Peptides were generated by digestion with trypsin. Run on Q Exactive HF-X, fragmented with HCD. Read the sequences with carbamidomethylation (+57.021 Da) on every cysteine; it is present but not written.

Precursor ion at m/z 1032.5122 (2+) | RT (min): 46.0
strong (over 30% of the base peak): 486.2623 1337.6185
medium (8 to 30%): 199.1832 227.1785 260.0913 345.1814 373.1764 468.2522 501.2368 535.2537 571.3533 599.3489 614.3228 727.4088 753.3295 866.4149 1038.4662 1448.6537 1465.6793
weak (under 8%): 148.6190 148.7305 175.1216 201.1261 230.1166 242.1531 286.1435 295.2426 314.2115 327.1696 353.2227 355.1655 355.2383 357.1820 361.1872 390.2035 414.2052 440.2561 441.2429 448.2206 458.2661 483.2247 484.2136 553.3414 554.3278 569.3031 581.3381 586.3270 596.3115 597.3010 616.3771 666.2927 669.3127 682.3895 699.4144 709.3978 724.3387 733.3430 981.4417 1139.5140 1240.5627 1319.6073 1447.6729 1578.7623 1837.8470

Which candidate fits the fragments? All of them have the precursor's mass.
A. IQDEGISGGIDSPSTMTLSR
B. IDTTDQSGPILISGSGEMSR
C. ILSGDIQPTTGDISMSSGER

It's C: ILSGDIQPTTGDISMSSGER. Matches among the b and y ions: 4 for A, 2 for B and 22 for C.

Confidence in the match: 0.99
Annotation:
175.12: y1
199.18: a2
201.13: int. LS
227.18: b2
242.15: int. IQ
260.09: int. SGD
286.14: int. GDI
314.21: b3
327.17: int. QPT
353.22: b4-18
357.18: int. DIQ
361.19: y3
373.18: int. LSGD
414.21: int. GDIQ
440.26: int. IQPT
448.22: y4
458.27: a5
468.25: b5-18
486.26: b5
535.25: y5
571.35: a6
581.34: b6-18
599.35: b6
666.29: y6
669.31: y13^2
699.41: a7
709.40: b7-18
724.34: y14-18^2
727.41: b7
733.34: y14^2
753.33: y7
866.41: y8
981.44: y9
1038.47: y10
1139.51: y11
1240.56: y12
1319.61: y13-18
1337.62: y13
1447.67: y14-18
1448.65: y14-17
1465.68: y14
1578.76: y15
1837.85: y18